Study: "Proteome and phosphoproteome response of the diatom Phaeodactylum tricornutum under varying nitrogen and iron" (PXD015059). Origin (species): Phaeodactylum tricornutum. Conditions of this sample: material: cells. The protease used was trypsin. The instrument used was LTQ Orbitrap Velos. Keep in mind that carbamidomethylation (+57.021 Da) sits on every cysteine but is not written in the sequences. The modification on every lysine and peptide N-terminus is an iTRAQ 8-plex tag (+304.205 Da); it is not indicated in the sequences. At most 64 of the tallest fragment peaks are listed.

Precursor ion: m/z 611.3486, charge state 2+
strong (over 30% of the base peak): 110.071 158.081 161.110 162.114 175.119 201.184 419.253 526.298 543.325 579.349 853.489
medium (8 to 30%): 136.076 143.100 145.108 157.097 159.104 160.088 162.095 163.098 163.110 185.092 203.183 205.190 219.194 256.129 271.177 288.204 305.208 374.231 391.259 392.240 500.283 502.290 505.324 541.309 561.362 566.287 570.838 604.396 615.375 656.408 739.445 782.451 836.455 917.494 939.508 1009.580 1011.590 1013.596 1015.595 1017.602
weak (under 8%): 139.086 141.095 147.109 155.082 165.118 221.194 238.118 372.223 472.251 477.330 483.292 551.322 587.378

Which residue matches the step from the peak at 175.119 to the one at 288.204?
Difference 113.085, in line with leucine or isoleucine (L/I) (residue mass 113.084).

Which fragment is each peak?
175.119: y1+
288.204: y2+
543.325: y5+
656.408: y6+
419.253: b1+
566.287: b2+
271.177: y2-NH3+
372.223: y3-NH3+
526.298: y5-NH3+
739.445: y7-CH4SO+
502.290: b2-CH4SO+
615.375: b3-CH4SO+
391.259: a1+
579.349: precursor-CH4SO++
238.118: internal PGT-H2O
256.129: internal PGT

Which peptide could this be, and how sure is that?
NM[Oxidation]IPGTIR [99%]

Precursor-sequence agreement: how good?
The expected m/z is 611.3500, making the error -2.2 ppm.

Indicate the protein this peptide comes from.
Large ribosomal subunit protein bL25 L25 domain-containing protein (PTTT1_LOCUS27224, A0A8J9TEF3), residues 77 to 84.

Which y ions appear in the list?
y1, y2, y5 and y6.

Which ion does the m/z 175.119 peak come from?
m/z 175.119 is y1+: the last residue (R), charge 1+.